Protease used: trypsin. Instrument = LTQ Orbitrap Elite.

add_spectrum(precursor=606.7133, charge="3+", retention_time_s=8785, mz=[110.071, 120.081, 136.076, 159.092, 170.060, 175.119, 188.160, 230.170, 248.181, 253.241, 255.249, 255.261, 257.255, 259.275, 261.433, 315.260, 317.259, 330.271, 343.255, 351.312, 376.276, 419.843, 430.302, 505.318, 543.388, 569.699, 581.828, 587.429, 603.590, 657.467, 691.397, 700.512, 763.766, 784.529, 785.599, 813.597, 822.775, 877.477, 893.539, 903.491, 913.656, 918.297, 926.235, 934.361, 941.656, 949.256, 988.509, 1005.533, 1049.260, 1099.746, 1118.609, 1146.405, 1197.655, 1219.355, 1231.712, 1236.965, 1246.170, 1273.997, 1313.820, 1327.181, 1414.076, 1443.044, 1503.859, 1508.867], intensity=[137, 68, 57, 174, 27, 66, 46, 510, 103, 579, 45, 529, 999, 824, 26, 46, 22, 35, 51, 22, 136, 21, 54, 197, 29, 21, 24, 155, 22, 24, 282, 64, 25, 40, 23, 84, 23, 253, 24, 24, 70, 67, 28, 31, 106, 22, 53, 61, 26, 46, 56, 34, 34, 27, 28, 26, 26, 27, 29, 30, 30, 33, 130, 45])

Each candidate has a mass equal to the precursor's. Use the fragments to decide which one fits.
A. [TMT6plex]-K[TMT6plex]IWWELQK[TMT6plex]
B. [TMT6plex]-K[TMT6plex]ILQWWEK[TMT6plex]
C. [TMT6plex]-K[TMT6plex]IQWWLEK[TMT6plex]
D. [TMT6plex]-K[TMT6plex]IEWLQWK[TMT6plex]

Candidate B. Matches among the b and y ions: 5 for A, 11 for B, 7 for C and 5 for D.

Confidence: firm, 99%
Interpreted peaks: y1 376.276; y2 505.318; y3 691.397; y4 877.477; y5 1005.533; y7 1231.712; b1 587.429; b2 700.512; b3 813.597; b4 941.656; b6 1313.820; y5-NH3 988.509; a3 785.599; a4 913.656; imm(W) 159.092; intact tag 230.170